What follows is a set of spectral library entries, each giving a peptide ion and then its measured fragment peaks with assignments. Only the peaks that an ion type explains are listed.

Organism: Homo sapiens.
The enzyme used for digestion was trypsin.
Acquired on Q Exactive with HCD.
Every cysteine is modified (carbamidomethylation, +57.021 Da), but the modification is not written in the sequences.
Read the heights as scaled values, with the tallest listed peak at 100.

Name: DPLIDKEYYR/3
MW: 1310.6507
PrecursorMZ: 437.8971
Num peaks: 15
102.056 54 imm(E)
136.077 95 imm(Y)
175.122 79 y1
185.095 95 a2
195.081 20 b2-H2O
213.090 48 b2
338.185 33 y2
379.702 40 y5^2+
399.556 49 y9^3+
493.755 83 y7^2+
501.252 100 y3
550.302 65 y8^2+
630.290 85 y4
758.391 36 y5
873.419 91 y6
Confidence: 99%